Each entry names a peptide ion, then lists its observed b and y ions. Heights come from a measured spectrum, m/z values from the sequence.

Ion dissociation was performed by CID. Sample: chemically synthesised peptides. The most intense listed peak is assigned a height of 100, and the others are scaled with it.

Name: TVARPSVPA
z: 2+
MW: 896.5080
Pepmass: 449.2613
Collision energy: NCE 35
peak	MZ	Relative	label
1	187.11	56	y2
2	201.12	14	b2
3	272.16	1	b3
4	286.18	1	y3
5	306.68	1	b6++
6	356.21	1	b7++
7	373.21	1	y4
8	404.74	23	b8++
9	428.26	5	b4
10	470.26	3	y5
11	525.31	1	b5
12	612.35	1	b6
13	626.36	2	y6
14	697.40	47	y7
15	711.41	100	b7
16	796.47	1	y8
17	808.47	1	b8

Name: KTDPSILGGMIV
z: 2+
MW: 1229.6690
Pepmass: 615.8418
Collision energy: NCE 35
peak	MZ	Relative	label
1	230.15	1	b2
2	231.17	6	y2
3	321.68	1	b6++
4	345.18	8	b3
5	362.21	1	y3
6	378.22	1	b7++
7	406.73	1	b8++
8	419.23	1	y4
9	435.24	1	b9++
10	442.23	2	b4
11	476.25	9	y5
12	500.76	18	b10++
13	529.26	2	b5
14	557.30	100	b11++
15	589.34	23	y6
16	642.35	23	b6
17	702.42	1	y7
18	755.43	23	b7
19	789.45	1	y8
20	812.45	3	b8
21	869.47	5	b9
22	886.51	10	y9
23	1000.51	33	b10
24	1001.53	15	y10
25	1113.60	7	b11

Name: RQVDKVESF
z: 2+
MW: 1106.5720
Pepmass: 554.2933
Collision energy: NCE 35
peak	MZ	Relative	label
1	166.09	16	y1
2	250.13	1	b4++
3	253.12	30	y2
4	285.17	8	b2
5	305.17	1	y5++
6	314.18	2	b5++
7	382.16	6	y3
8	384.24	35	b3
9	412.21	1	y7++
10	428.24	67	b7++
11	471.75	67	b8++
12	476.24	1	y8++
13	481.23	63	y4
14	499.26	100	b4
15	609.32	26	y5
16	627.36	46	b5
17	724.35	6	y6
18	726.43	76	b6
19	823.42	2	y7
20	855.47	51	b7
21	942.50	2	b8
22	951.48	3	y8

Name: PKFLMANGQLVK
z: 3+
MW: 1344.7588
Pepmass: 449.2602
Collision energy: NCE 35
peak	MZ	Relative	label
1	147.11	14	y1
2	180.14	1	y3++
3	187.12	5	b3++
4	226.15	5	b2
5	244.17	2	y4++
6	246.18	7	y2
7	272.68	2	y5++
8	309.18	3	b5++
9	329.70	7	y6++
10	344.70	7	b6++
11	359.27	6	y3
12	365.22	2	y7++
13	373.22	7	b3
14	430.23	19	b8++
15	430.74	100	y8++
16	486.31	9	b4
17	487.28	10	y9++
18	487.32	10	y4
19	494.26	8	b9++
20	544.35	37	y5
21	550.80	7	b10++
22	560.81	17	y10++
23	600.33	16	b11++
24	617.35	42	b5
25	624.86	8	y11++
26	658.39	31	y6
27	688.39	11	b6
28	729.43	18	y7
29	802.43	1	b7
30	859.45	1	b8
31	860.47	1	y8
32	973.55	1	y9
33	987.51	1	b9
34	1100.59	1	b10